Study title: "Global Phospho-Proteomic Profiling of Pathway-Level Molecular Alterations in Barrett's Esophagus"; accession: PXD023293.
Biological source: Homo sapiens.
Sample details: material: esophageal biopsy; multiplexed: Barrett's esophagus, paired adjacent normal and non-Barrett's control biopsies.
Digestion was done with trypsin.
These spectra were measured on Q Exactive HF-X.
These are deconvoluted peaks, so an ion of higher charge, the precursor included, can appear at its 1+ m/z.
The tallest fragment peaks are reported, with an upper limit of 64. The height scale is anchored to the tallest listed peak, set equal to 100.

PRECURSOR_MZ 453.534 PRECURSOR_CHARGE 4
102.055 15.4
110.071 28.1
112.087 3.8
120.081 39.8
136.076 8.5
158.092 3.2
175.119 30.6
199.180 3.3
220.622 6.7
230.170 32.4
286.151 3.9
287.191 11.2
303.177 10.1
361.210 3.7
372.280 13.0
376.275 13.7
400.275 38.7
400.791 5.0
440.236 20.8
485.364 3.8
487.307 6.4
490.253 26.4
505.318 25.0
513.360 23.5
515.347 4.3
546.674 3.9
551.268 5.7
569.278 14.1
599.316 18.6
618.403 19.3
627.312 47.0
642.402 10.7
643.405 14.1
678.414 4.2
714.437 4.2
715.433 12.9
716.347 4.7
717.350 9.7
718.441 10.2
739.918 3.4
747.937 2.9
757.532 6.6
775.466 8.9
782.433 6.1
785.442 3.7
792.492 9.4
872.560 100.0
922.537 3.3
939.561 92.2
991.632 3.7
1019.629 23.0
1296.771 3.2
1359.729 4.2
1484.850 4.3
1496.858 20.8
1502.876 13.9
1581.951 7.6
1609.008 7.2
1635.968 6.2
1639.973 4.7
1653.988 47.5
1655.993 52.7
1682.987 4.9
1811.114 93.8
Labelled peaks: 175.119 [y1 +R], 792.492 [y4 +PYK[+229.1629]], 939.561 [y5 +F], 287.191 [b1 +[+229.1629]-G], 400.275 [b2 +L], 757.532 [b3 +K[+229.1629]], 872.560 [b4 +D], 1019.629 [b5 +F], 158.092 [y1-NH3], 515.347 [y2-NH3], 678.414 [y3-NH3], 775.466 [y4-NH3], 922.537 [y5-NH3], 372.280 [a2], 991.632 [a5], 1811.114 [parent], 112.087 [Imm-R-NH3], 120.081 [Imm-F], 136.076 [Imm-Y], 230.170 [tag ion]
Candidate: [+229.1629]-GLK[+229.1629]DFPYK[+229.1629]R
Confidence: very high, 99%
Modifications: a TMT 6/10/11-plex tag on the N-terminus, a TMT 6/10/11-plex tag on K3 and a TMT 6/10/11-plex tag on K8
Chemical formula: C77[13C]12H142N17[15N]3O19
Intensity explained: 48%
Bond coverage: 6 of 8
Taxon: Homo sapiens